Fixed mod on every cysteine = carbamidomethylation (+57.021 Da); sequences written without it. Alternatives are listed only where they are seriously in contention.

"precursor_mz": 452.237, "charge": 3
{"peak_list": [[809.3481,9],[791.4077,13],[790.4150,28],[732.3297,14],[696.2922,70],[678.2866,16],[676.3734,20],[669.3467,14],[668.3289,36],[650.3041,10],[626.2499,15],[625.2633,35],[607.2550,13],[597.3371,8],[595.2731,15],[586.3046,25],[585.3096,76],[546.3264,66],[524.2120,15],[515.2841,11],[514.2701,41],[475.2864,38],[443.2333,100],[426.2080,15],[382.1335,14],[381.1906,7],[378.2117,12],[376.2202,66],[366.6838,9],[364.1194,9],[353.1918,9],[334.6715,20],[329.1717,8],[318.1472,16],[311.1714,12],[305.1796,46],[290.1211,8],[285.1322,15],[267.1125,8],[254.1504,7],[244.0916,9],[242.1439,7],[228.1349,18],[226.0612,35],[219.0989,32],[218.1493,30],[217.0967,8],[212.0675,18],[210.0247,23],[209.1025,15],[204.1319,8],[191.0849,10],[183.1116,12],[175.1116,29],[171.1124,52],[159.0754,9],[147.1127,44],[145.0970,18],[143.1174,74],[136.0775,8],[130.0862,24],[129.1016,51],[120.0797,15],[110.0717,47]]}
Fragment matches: 147.11 (y1 +K) | 218.15 (y2 +A) | 305.18 (y3 +S) | 376.22 (y4 +A) | 475.29 (y5 +V) | 546.33 (y6 +A) | 381.19 (b4) | 625.26 (b6 +ED) | 696.29 (b7 +A) | 129.10 (y1-H2O) | 130.09 (y1-NH3) | 607.26 (b6-H2O) | 678.29 (b7-H2O) | 145.10 (a2) | 353.19 (a4) | 382.13 (internal HED) | 110.07 (immonium H)
Top hit: TAAHEDAIAVASAK (0.99)
Modified residues: none; Elemental formula: C57H95N17O21; Calculated mass: 1353.6888 Da; Explained intensity: 38%; Cleavages seen: 9 of 13; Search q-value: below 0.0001; Source protein: Cell wall-associated serine protease PrtA (prtA, A0A0H2ZRA8); Residues whose order the peaks leave open: T1-H4, E5-D6
Apparently also in the isolation window: GLM[Oxidation]AAPNGR (2+), giving 171.11 (b2) | 318.15 (b3) | 443.23 (y4) | 514.27 (y5) | 585.31 (y6)

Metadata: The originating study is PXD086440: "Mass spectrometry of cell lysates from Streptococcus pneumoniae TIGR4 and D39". The study's record names Streptococcus pneumoniae TIGR4 and Streptococcus pneumoniae D39. Experimental condition: strain: TIGR4; genotype: wild type; material: cell lysate; extract: size-exclusion fractions 4-5, >10 kDa, SDS-PAGE band. enzyme=trypsin. The experiment used Q Exactive HF as its mass spectrometer.